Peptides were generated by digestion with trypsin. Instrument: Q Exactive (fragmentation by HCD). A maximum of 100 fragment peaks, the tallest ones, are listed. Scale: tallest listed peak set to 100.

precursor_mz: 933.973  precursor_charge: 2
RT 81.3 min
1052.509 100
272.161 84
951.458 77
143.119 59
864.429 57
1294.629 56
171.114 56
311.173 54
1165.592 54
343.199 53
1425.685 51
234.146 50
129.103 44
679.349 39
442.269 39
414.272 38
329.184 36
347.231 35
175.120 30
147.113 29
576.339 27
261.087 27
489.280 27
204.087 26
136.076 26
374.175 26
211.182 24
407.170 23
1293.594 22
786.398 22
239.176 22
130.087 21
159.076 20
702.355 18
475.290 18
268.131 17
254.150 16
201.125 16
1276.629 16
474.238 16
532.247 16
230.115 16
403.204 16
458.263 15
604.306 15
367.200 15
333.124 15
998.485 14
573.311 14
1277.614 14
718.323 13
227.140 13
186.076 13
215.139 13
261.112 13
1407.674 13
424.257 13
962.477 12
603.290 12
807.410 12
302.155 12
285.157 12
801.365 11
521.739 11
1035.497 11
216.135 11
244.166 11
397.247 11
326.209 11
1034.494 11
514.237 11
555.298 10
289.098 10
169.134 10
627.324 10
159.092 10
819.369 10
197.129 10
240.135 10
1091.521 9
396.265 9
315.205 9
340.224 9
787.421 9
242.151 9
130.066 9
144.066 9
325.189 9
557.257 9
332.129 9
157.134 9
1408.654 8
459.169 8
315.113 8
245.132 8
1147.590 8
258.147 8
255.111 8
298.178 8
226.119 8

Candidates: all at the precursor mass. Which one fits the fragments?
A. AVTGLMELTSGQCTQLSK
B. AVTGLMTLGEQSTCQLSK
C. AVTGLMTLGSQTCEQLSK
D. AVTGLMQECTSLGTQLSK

Answer: A, AVTGLMELTSGQCTQLSK. Match counts for b and y ions: 19 for A, 12 for B, 11 for C and 12 for D.

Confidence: 99%
Explained peaks: 1052.509: y10; 272.161: b3; 951.458: y9; 143.119: a2; 864.429: y8; 1294.629: y12; 171.114: b2; 311.173: b4-H2O; 1165.592: y11; 343.199: internal TQL; 1425.685: y13; 234.146: y2; 129.103: y1-H2O; 679.349: y6; 442.269: b5; 414.272: a5; 329.184: b4; 347.231: y3; 147.113: y1; 576.339: y5; 374.175: internal LME; 130.087: y1-NH3; 159.076: internal TG; 702.355: b7; 475.290: y4; 254.150: b3-H2O; 201.125: internal VT; 1276.629: y12-H2O; 230.115: internal TQ; 403.204: internal TGLM; 458.263: y4-NH3; 333.124: internal QCT; 573.311: b6; 1277.614: y12-NH3; 215.139: internal LT; 1407.674: y13-H2O; 424.257: b5-H2O; 807.410: y7; 302.155: internal GLM; 1035.497: y10-H2O+i; 216.135: y2-H2O; 244.166: a3; 1034.494: y10-H2O; 555.298: b6-H2O; 289.098: internal GQC; 197.129: internal LT-H2O; 240.135: internal VTG-H2O; 242.151: internal QL; 325.189: internal TQL-H2O; 1408.654: y13-NH3; 315.113: internal QCT-H2O; 245.132: internal LM; 1147.590: y11-H2O; 258.147: internal VTG